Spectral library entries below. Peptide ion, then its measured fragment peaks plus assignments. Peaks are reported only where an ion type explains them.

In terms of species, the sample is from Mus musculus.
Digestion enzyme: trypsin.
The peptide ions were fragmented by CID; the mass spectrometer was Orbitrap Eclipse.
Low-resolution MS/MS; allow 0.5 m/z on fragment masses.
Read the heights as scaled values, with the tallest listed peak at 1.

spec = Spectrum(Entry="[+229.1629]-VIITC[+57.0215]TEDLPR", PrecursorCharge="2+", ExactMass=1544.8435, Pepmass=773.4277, mz=np.array([255.28, 272.21, 301.34, 329.26, 385.32, 414.33, 442.28, 500.34, 555.37, 656.39, 764.55, 816.62, 991.52, 1046.66, 1104.59, 1161.63, 1162.53, 1217.79, 1274.81, 1371.92]), int=np.array([0.04, 0.05, 0.07, 0.18, 0.47, 0.02, 0.18, 0.11, 0.15, 0.08, 0.20, 0.04, 0.21, 0.11, 0.33, 1.00, 0.04, 0.51, 0.20, 0.03]), annotation=["y2-NH3", "y2", "a1", "b1", "y3", "a2", "b2", "y4", "b3", "b4", "precursor-H2O++", "b5", "y8", "b7", "y9", "b8", "b8 M+1", "y10", "b9", "b10"])
Estimated confidence: firm, 99%

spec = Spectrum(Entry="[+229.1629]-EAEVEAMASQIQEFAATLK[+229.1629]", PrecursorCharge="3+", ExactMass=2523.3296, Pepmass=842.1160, mz=np.array([376.30, 377.26, 489.43, 490.41, 590.40, 591.42, 638.34, 661.43, 662.61, 695.08, 732.48, 733.29, 823.26, 830.48, 879.58, 897.37, 932.30, 967.87, 989.47, 990.45, 1008.62, 1009.48, 1018.47, 1060.53, 1061.52, 1065.92, 1075.27, 1147.59, 1275.59, 1276.70, 1388.75, 1389.76]), int=np.array([0.78, 0.11, 0.40, 0.09, 0.42, 0.12, 0.06, 0.27, 0.10, 0.38, 0.19, 0.06, 0.28, 0.21, 0.16, 0.22, 0.27, 0.32, 0.15, 0.10, 0.07, 0.23, 0.38, 0.15, 0.10, 1.00, 0.21, 0.06, 0.08, 0.05, 0.17, 0.12]), annotation=["y1", "y1 M+1", "y2", "y2 M+1", "y3", "y3 M+1", "b10++", "y4", "y4 M+1", "b11++", "y5", "y5 M+1", "b13++", "a6", "y6", "b14++", "b15++", "b16++", "b7", "b7 M+1", "y7", "b17-H2O++", "b17++", "b8", "b8 M+1", "b18-H2O++", "b18++", "b9", "b10", "b10 M+1", "b11", "b11 M+1"])
Estimated confidence: firm, 99%

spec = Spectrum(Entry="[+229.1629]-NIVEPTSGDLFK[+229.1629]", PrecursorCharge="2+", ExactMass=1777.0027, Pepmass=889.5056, mz=np.array([344.26, 376.22, 429.33, 457.30, 523.23, 556.38, 636.48, 685.39, 686.40, 808.48, 809.66, 866.56, 880.38, 970.51, 978.54, 1075.57, 1093.58, 1094.54, 1142.64, 1204.64, 1222.66, 1255.72, 1321.72, 1402.81, 1434.88]), int=np.array([0.20, 0.14, 0.15, 0.26, 0.10, 0.32, 0.46, 0.81, 0.09, 0.11, 0.03, 0.07, 0.23, 0.04, 0.06, 0.06, 1.00, 0.27, 0.37, 0.14, 0.43, 0.06, 0.44, 0.11, 0.14]), annotation=["b1", "y1", "a2", "b2", "y2", "b3", "y3", "b4", "b4 M+1", "y5", "y5 M+1", "b6-NH3", "precursor-H2O++", "b7", "y7-H2O", "y8-H2O", "y8", "y8 M+1", "b9", "y9-H2O", "y9", "b10", "y10", "b11", "y11"])
Estimated confidence: firm, 99%

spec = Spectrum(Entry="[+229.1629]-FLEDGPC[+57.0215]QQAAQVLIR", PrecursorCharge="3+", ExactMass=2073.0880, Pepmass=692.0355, mz=np.array([288.12, 401.19, 500.36, 619.41, 628.42, 652.84, 671.07, 699.40, 715.32, 734.34, 770.36, 771.55, 791.32, 837.54, 893.78, 898.52, 950.66, 1048.49]), int=np.array([0.25, 0.16, 0.10, 0.21, 0.35, 0.68, 0.77, 0.26, 0.21, 0.14, 0.28, 0.16, 0.11, 1.00, 0.41, 0.14, 0.79, 0.17]), annotation=["y2", "y3", "y4", "b3", "y5", "b9++", "y12++", "y6", "b11-H2O++ or b11-NH3++", "b4", "y7", "y7 M+1", "b5", "b13++", "b14++", "y8", "b15++", "b7"])
Estimated confidence: firm, 99%